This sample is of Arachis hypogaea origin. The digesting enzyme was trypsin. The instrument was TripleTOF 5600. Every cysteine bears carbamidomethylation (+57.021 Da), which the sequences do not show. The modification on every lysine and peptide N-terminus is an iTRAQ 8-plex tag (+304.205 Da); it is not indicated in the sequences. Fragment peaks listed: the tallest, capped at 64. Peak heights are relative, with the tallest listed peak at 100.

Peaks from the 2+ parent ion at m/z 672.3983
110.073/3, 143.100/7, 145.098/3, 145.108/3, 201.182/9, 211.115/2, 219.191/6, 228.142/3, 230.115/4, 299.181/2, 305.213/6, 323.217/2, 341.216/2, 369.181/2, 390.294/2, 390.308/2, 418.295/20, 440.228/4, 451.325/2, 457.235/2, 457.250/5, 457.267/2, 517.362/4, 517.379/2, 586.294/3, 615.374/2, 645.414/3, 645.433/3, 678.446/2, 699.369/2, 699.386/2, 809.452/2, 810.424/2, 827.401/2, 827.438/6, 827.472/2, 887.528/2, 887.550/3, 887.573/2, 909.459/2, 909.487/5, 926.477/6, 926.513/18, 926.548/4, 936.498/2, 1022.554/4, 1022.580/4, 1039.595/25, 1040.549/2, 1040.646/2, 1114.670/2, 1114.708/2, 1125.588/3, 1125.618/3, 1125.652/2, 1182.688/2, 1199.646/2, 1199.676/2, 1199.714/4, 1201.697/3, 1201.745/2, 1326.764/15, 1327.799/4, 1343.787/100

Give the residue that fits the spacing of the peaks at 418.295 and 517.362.
gap=99.067; residue=valine (V); residue mass=99.068

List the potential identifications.
1. IVQIEARPN (0.99)

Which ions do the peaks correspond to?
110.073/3 unknown, 143.100/7 unknown, 145.098/3 unknown, 145.108/3 unknown, 201.182/9 unknown, 211.115/2 unknown, 219.191/6 unknown, 228.142/3 unknown, 230.115/4 y2, 299.181/2 unknown, 305.213/6 cleaved tag, 323.217/2 unknown, 341.216/2 internal VQI, 369.181/2 unknown, 390.294/2 unknown, 390.308/2 a1, 418.295/20 b1, 440.228/4 y4-NH3, 451.325/2 unknown, 457.235/2 unknown, 457.250/5 y4, 457.267/2 unknown, 517.362/4 b2, 517.379/2 unknown, 586.294/3 y5, 615.374/2 unknown, 645.414/3 b3, 645.433/3 unknown, 678.446/2 unknown, 699.369/2 unknown, 699.386/2 y6, 809.452/2 unknown, 810.424/2 y7-NH3, 827.401/2 unknown, 827.438/6 y7, 827.472/2 unknown, 887.528/2 unknown, 887.550/3 b5, 887.573/2 unknown, 909.459/2 unknown, 909.487/5 y8-NH3, 926.477/6 unknown, 926.513/18 y8, 926.548/4 unknown, 936.498/2 unknown, 1022.554/4 unknown, 1022.580/4 unknown, 1039.595/25 unknown, 1040.549/2 unknown, 1040.646/2 unknown, 1114.670/2 b7, 1114.708/2 unknown, 1125.588/3 unknown, 1125.618/3 unknown, 1125.652/2 unknown, 1182.688/2 unknown, 1199.646/2 unknown, 1199.676/2 unknown, 1199.714/4 unknown, 1201.697/3 unknown, 1201.745/2 unknown, 1326.764/15 unknown, 1327.799/4 unknown, 1343.787/100 precursor

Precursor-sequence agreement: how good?
From the calculated m/z, 672.4011, an error of -4.1 ppm follows.

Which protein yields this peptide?
Allergen Ara h 1, clone P17 (P43237), residues 208 to 216; the same sequence is also encoded elsewhere (other genes: 1).

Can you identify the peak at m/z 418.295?
The identity of the m/z 418.295 peak is b1: the first residue (I), charge 1+.

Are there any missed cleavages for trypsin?
No.